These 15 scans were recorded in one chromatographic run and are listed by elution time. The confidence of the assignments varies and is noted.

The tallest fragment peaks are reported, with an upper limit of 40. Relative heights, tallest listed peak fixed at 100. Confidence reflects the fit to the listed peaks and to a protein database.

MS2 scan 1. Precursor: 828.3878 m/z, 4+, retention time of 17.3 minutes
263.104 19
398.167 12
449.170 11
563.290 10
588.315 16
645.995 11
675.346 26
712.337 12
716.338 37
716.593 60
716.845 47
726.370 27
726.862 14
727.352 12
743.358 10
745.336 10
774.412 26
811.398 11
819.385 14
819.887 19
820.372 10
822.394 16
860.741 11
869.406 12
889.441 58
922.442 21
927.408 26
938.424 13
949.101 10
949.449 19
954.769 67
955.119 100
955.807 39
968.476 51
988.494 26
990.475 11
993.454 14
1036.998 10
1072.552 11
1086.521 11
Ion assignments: -
Match: no peptide assigned

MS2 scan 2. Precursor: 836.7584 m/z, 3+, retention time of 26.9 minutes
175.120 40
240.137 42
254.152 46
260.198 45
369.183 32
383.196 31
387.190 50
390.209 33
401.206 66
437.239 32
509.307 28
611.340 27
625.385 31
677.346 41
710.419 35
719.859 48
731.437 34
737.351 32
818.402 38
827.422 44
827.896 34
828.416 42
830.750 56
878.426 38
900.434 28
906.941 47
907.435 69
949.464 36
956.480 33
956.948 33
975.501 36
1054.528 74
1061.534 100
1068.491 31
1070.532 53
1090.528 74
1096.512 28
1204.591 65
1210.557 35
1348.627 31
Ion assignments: 260.20 -> y2 +LK, 731.44 -> y7, 975.50 -> y9 +ED, 1090.53 -> y10 +D, 719.86 -> y13^2 +YGK, 827.90 -> y15^2 +TD, 949.46 -> y18^2 +VGS, 1054.53 -> y20^2 +PI, 401.21 -> b3 +EK[+14.0157]E, 611.34 -> b5 +PI, 710.42 -> b6 +V, 1070.53 -> b10, 1068.49 -> b20^2, 254.15 -> b2-H2O, 383.20 -> b3-H2O, 830.75 -> precursor-H2O^3
Match: EK[+14.0157]EPIVGSTDYGKDEDSAEALLK 25%; alternatively E[+14.0157]KEPIVGSTDYGKDEDSAEALLK 10%; alternatively EKE[+14.0157]PIVGSTDYGKDEDSAEALLK 5%
Localization is not certain.

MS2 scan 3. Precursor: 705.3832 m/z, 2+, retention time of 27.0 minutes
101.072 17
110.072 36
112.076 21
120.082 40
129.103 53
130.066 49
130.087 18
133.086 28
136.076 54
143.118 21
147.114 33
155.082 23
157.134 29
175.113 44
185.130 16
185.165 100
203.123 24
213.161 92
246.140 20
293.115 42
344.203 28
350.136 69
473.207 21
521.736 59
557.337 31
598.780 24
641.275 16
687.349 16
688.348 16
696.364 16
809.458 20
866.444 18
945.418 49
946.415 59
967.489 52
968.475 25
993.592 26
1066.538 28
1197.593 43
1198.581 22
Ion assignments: 147.11 -> y1 +K, 557.34 -> y5, 866.44 -> y8 +GDH, 967.49 -> y9 +T, 1197.59 -> y11 +MV, 213.16 -> b2 +VI, 344.20 -> b3 +M, 129.10 -> y1-H2O, 130.09 -> y1-NH3, 185.17 -> a2, 696.36 -> precursor-H2O^2, 110.07 -> immonium H
Match: VIMVTGDHPIT[+27.9949]AK 80%; alternatively VIMVTGDHPITAK[+27.9949] 5%
Localization is not certain.

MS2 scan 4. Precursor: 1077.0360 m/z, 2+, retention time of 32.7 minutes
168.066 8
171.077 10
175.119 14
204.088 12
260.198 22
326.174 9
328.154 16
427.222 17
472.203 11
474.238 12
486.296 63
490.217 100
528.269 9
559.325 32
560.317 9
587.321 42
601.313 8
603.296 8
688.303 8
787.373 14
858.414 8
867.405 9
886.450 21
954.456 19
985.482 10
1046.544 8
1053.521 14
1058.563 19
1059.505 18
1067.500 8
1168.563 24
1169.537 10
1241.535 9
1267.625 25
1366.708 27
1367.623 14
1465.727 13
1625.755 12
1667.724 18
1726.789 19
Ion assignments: 260.20 -> y2 +VK[+14.0157], 486.30 -> y4 +PE, 601.31 -> y5 +D, 867.41 -> y7 +HE, 954.46 -> y8 +S, 1053.52 -> y9 +V, 1168.56 -> y10 +D, 1267.63 -> y11 +V, 1366.71 -> y12 +V, 328.15 -> b3 +TPE, 427.22 -> b4 +V, 528.27 -> b5 +T, 688.30 -> b6 +C[+57.0215], 787.37 -> b7 +V, 886.45 -> b8 +V, 326.17 -> int PEV
Match: TPEVTC[+57.0215]VVVDVSHEDPEVK[+14.0157] 70%; alternatively TPEVTC[+57.0215]VVVDVSHEDPE[+14.0157]VK 10%
Localization is not certain.

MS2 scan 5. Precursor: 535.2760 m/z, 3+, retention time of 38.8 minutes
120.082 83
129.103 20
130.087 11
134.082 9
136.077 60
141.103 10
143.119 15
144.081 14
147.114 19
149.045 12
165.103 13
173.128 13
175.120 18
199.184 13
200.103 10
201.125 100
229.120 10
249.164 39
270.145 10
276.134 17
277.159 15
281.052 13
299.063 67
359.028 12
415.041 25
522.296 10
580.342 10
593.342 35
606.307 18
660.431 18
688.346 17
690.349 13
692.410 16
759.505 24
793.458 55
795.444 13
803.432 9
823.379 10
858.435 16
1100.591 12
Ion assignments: 147.11 -> y1 +K, 580.34 -> y4 +K[+14.0157]QY, 858.44 -> y6 +YD, 688.35 -> y10^2, 229.12 -> b2 +DI, 129.10 -> y1-H2O, 130.09 -> y1-NH3, 606.31 -> y9-NH3^2, 201.13 -> a2, 120.08 -> immonium F, 136.08 -> immonium Y
Match: DIFQEIYDK[+14.0157]QYK 35%

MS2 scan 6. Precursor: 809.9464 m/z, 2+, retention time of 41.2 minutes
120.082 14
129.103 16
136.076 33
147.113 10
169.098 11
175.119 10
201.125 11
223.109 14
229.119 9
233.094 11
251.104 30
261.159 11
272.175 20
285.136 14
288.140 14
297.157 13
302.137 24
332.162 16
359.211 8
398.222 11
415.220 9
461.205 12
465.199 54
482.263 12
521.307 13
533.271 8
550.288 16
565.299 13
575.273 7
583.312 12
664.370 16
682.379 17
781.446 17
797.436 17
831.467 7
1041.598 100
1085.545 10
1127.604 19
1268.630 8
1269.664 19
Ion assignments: 147.11 -> y1 +K, 261.16 -> y2 +N, 831.47 -> y7, 1041.60 -> y9 +PL, 521.31 -> y9^2, 251.10 -> b2 +YS, 465.20 -> b4 +VD, 129.10 -> y1-H2O, 233.09 -> b2-H2O, 332.16 -> b3-H2O, 223.11 -> a2, 201.13 -> int TV, 229.12 -> int DI, 302.14 -> int SVD, 415.22 -> int SVDI, 482.26 -> int PLDK[+27.9949], 583.31 -> int PLDK[+27.9949]T, 682.38 -> int PLDK[+27.9949]TV, 136.08 -> immonium Y
Match: YSVDIPLDK[+27.9949]TVVNK 35%

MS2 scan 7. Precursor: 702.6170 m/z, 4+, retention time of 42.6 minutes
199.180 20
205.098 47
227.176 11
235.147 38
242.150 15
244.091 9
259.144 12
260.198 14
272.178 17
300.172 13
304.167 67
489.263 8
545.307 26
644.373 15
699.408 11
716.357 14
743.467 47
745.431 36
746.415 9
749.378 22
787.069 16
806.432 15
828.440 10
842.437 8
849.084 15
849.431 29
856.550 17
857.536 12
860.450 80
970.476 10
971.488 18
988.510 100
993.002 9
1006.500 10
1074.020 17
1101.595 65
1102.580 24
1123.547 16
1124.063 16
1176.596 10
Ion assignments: 699.41 -> y6, 828.44 -> y7 +E, 806.43 -> y13^2, 1074.02 -> y17^2, 716.36 -> y17^3, 1123.55 -> y18^2 +V, 749.38 -> y18^3, 787.07 -> y19^3 +L, 849.08 -> y20^3 +W, 235.15 -> a2
Match: YVWLVYEQDRPLK[+14.0157]C[+57.0215]DEPILSNR 25%; alternatively YVWLVYEQDRPLKC[+57.0215]D[+14.0157]EPILSNR 5%
Localization is not certain.

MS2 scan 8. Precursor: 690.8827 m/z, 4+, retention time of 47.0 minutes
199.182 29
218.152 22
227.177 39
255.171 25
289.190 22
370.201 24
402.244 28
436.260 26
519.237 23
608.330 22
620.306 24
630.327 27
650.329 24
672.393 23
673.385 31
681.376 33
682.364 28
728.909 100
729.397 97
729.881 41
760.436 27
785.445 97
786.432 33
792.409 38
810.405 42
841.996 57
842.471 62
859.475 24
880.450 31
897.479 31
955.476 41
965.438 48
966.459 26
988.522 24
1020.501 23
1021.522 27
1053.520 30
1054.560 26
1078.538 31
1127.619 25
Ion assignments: 859.48 -> y8, 988.52 -> y9 +E, 608.33 -> y11^2 +NI, 728.91 -> y14^2 +GAI, 785.45 -> y15^2 +I, 842.00 -> y16^2 +L, 650.33 -> b6, 965.44 -> b9 +SNN, 1078.54 -> b10 +L, 681.38 -> b13^2 +LIG, 842.47 -> y8-NH3, 519.24 -> b5-H2O
Match: GHLDNISNNLLIGAINIENGK[+14.0157]ANSVR 40%

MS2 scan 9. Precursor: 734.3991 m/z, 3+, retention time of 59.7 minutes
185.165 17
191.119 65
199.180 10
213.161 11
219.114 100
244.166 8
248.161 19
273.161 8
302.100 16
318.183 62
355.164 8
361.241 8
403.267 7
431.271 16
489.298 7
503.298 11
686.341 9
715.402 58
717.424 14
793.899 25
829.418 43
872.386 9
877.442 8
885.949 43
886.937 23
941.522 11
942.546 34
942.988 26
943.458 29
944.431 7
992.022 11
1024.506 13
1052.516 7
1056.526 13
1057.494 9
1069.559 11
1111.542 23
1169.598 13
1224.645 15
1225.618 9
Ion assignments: 248.16 -> y2 +TK, 361.24 -> y3 +L, 489.30 -> y4 +Q, 715.40 -> y6 +PE, 1024.51 -> y8 +H[+57.0215]D, 1111.54 -> y9 +S, 1224.65 -> y10 +L, 686.34 -> y11^2 +F, 793.90 -> y13^2 +SQ, 829.42 -> y14^2 +A, 885.95 -> y15^2 +L, 992.02 -> y17^2 +VI, 219.11 -> b2 +AF, 318.18 -> b3 +V, 431.27 -> b4 +I, 877.44 -> y15-NH3^2, 191.12 -> a2, 185.17 -> int VI-CO, 213.16 -> int VI, 355.16 -> int PEQ
Match: AFVILASQFLSH[+57.0215]DPEQLTK 70%; alternatively AFVILASQFLSHD[+57.0215]PEQLTK 5%
Localization is not certain.

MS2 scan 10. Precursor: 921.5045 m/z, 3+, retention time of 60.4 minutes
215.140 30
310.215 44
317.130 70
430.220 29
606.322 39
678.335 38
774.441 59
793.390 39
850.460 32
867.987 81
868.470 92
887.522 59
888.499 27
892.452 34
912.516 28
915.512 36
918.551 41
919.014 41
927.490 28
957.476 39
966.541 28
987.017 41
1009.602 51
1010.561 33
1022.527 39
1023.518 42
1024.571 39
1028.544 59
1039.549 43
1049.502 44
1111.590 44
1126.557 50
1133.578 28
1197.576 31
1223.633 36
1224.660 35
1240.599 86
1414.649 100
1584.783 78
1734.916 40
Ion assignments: 774.44 -> y7, 887.52 -> y8 +I, 1024.57 -> y9 +H, 1111.59 -> y10 +S, 1734.92 -> y17, 867.99 -> y17^2, 987.02 -> y19^2 +HT, 1022.53 -> y20^2 +A, 215.14 -> b2 +LT, 606.32 -> b5 +LYD, 927.49 -> b8 +IAH, 1028.54 -> b9 +T, 1223.63 -> b23^2, 310.22 -> b3-H2O
Match: LTLYDIAHTPGVAADLSHIETK[+27.9949]AAVK 35%

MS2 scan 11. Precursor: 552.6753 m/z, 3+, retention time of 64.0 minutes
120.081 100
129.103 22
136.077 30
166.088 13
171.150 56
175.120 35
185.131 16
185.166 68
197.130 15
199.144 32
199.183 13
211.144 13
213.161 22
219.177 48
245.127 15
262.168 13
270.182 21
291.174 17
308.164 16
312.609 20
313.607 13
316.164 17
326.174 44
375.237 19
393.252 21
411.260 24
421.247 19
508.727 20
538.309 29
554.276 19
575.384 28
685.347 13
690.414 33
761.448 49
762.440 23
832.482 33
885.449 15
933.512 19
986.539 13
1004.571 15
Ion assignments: -
Match: no reliable match

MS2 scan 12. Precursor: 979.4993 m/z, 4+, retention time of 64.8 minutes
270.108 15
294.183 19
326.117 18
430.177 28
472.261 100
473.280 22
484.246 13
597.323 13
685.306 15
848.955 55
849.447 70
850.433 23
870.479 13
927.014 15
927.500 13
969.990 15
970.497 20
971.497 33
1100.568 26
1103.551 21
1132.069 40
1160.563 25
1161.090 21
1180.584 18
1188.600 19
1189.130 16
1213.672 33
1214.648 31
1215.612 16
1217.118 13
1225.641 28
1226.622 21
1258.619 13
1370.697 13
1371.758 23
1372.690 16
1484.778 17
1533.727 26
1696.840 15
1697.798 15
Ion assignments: -
Match: none found

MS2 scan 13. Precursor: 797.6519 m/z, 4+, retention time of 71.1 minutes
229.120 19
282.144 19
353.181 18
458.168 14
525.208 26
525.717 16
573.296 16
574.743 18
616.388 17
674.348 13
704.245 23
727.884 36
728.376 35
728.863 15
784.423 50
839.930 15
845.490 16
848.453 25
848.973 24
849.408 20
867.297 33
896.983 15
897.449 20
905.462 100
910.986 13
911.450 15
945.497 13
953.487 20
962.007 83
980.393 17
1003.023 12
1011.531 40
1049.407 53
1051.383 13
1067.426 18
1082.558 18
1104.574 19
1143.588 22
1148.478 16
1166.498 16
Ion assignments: 573.30 -> y5, 674.35 -> y6 +T, 945.50 -> y8 +EK[+14.0157], 1082.56 -> y9 +H, 727.88 -> y12^2 +C[+57.0215]VL, 784.42 -> y13^2 +L, 848.45 -> y14^2 +Q, 905.46 -> y15^2 +N, 962.01 -> y16^2 +L, 1011.53 -> y17^2 +V, 1104.57 -> y19^2 +SV, 704.25 -> b6, 867.30 -> b7 +Y, 980.39 -> b8 +L, 1067.43 -> b9 +S, 1166.50 -> b10 +V, 839.93 -> y14-NH3^2, 953.49 -> y16-NH3^2, 1003.02 -> y17-NH3^2, 1049.41 -> b9-H2O, 1148.48 -> b10-H2O, 458.17 -> int PC[+57.0215]AE
Match: MPC[+57.0215]AEDYLSVVLNQLC[+57.0215]VLHEK[+14.0157]TPVSDR 65%; alternatively MPC[+57.0215]AEDYLSVVLNQLC[+57.0215]VLHE[+14.0157]KTPVSDR 25%
Localization is not certain.
From protein: Albumin (ALB, P02768)

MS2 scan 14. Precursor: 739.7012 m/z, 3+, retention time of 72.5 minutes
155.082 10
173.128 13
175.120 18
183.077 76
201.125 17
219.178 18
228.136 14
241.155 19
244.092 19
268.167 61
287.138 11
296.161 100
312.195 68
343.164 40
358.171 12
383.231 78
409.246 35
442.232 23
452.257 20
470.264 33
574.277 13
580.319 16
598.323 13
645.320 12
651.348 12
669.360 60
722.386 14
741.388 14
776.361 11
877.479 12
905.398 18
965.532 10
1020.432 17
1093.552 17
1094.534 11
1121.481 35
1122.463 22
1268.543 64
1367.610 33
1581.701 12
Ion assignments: 175.12 -> y1 +R, 574.28 -> y4 +HFD, 645.32 -> y5 +A, 776.36 -> y6 +M, 905.40 -> y7 +E, 1020.43 -> y8 +D, 1121.48 -> y9 +T, 1268.54 -> y10 +F, 1367.61 -> y11 +V, 1581.70 -> y13 +DV, 183.08 -> b2 +[+27.9949]-GP, 296.16 -> b3 +L, 409.25 -> b4 +L, 155.08 -> a2, 268.17 -> a3, 228.14 -> int VQ, 244.09 -> int QD, 343.16 -> int VQD, 442.23 -> int VQDV
Match: [+27.9949]-GPLLVQDVVFTDEMAHFDR 80%

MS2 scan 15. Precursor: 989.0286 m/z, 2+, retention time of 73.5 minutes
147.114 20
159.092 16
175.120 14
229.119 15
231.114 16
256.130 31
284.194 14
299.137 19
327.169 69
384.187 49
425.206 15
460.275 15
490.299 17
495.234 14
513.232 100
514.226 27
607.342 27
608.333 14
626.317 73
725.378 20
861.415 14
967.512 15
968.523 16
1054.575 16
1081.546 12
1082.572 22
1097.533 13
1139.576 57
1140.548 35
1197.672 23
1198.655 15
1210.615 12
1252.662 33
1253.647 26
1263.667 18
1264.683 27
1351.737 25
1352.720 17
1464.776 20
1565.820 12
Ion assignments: 147.11 -> y1 +K, 460.28 -> y4 +ALE, 607.34 -> y5 +F, 967.51 -> y9, 1082.57 -> y10 +D, 1139.58 -> y11 +G, 1252.66 -> y12 +I, 1351.74 -> y13 +V, 256.13 -> b2 +[+27.9949]-LN, 327.17 -> b3 +A, 384.19 -> b4 +G, 513.23 -> b5 +E, 626.32 -> b6 +I, 725.38 -> b7 +V, 968.52 -> y9 isotope
Match: [+27.9949]-LNAGEIVIGDGGFVFALEK 90%
From protein: Betaine--homocysteine S-methyltransferase 1 (BHMT, Q93088)
Order taken from the database: L1-N2, G11-V14, A16-E18

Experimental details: The specimen is from Homo sapiens. Pediatric focal segmental glomerulosclerosis patients were compared by steroid response to find proteins and pathways linked to steroid resistance. Formalin-fixed paraffin-embedded renal biopsies from steroid-sensitive and steroid-resistant patients were profiled by label-free LC-MS/MS proteomics. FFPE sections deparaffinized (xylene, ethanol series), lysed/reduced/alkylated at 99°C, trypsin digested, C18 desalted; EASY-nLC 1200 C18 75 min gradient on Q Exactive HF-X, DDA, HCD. Sample details: material: kidney biopsy, formalin-fixed paraffin-embedded; clinical group: focal segmental glomerulosclerosis (children). enzyme=trypsin. Fragmentation was carried out by HCD.